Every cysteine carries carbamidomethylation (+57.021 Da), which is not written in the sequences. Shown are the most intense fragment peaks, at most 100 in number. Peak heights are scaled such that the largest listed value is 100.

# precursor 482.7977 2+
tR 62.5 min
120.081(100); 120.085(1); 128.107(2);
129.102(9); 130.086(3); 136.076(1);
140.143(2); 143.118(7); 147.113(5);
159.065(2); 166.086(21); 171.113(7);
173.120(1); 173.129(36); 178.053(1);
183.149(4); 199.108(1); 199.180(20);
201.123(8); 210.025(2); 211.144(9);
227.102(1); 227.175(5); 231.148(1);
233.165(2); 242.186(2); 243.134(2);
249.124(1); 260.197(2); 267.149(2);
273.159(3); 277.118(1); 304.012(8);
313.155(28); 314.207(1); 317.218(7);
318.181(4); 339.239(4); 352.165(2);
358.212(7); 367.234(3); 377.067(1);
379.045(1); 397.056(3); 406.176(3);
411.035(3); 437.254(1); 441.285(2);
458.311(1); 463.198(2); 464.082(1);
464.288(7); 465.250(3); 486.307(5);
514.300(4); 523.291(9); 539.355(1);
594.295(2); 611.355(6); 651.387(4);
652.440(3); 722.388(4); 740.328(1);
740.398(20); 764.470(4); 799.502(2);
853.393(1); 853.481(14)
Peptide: SLIKPLFF (confidence 98%)
PTMs: none | Molecular formula: C50H77N9O10 | Theoretical neutral mass: 963.5793 Da | Intensity explained: 62% | Backbone bonds with an ion: 6 of 7 | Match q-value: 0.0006 | Protein match: Presenilin-associated rhomboid-like protein, mitochondrial (PARL, Q9H300) | Residues: 97-104 | Taxon: Homo sapiens
What each peak is: 120.081 -> F immonium | 166.086 -> y_1 | 173.129 -> a_2 | 183.149 -> int. PL-CO | 199.180 -> int. LI-CO | 201.123 -> b_2 | 211.144 -> int. PL | 227.175 -> int. LI | 242.186 -> int. IK | 313.155 -> y_2 | 314.207 -> b_3 | 339.239 -> int. IKP | 358.212 -> int. PLF | 486.307 -> int. KPLF | 523.291 -> y_4 | 539.355 -> b_5 | 651.387 -> y_5 | 652.440 -> b_6 | 764.470 -> y_6 | 799.502 -> b_7

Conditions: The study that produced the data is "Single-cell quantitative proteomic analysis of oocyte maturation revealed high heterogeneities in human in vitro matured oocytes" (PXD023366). The biological source of the sample is Homo sapiens. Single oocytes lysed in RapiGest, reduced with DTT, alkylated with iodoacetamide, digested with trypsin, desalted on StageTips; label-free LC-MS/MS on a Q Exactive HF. Sample details: material: oocyte (single cell); time: metaphase II; treatment: in vitro maturation. Protein digestion was performed with trypsin. Which instrument and fragmentation? Q Exactive HF and HCD.